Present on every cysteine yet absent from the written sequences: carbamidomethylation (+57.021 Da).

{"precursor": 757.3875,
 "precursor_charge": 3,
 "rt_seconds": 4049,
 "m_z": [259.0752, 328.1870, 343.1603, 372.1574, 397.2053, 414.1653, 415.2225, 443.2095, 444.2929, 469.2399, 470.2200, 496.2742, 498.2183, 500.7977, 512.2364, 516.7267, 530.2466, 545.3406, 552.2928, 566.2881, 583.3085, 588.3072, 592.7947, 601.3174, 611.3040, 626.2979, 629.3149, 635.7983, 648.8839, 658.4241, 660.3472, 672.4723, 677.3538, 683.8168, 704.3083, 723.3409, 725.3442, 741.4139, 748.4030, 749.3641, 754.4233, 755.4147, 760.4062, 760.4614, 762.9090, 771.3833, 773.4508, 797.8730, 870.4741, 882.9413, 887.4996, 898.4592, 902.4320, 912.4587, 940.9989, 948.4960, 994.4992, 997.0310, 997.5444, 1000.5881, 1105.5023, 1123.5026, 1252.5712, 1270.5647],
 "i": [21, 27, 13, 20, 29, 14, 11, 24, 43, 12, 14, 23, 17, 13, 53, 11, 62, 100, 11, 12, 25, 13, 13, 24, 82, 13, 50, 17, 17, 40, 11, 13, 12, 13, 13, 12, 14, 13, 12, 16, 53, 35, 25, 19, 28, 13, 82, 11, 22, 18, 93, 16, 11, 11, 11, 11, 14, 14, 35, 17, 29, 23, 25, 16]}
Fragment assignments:
m/z 545.3406: y5
m/z 887.4996: y8
m/z 773.4508: y7
m/z 444.2929: y4
m/z 658.4241: y6
m/z 997.5444: y18 2+
m/z 1105.5023: b10-H2O
m/z 1252.5712: b11-H2O
m/z 1123.5026: b10
m/z 870.4741: y8-NH3
m/z 259.0752: b2-H2O
m/z 372.1574: b3-H2O
m/z 882.9413: y16-NH3 2+
m/z 1000.5881: y9
m/z 635.7983: b11 2+
m/z 1270.5647: b11
m/z 749.3641: b13 2+
m/z 343.1603: int LND
m/z 588.3072: b5
m/z 500.7977: y9 2+
m/z 940.9989: y17 2+
m/z 797.8730: b14-H2O 2+
Ranked matches:
  EM(ox)IVVHPDADFLNDITGVLR (prob. 99%)
Modified residues: oxidation on M2; Chemical formula: C100H160N26O32S; Precursor error: -0.3 ppm; Cleavages seen: 10 of 19; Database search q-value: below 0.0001; Residues whose order the peaks leave open: E1-M2, H6-D10, G17-R20

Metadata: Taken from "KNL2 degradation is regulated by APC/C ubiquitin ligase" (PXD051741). This sample is of Arabidopsis thaliana origin. The sample: extract: IgG bead affinity purification, in-gel tryptic digest. The protein sample was treated with trypsin for digestion. Acquired on maXis.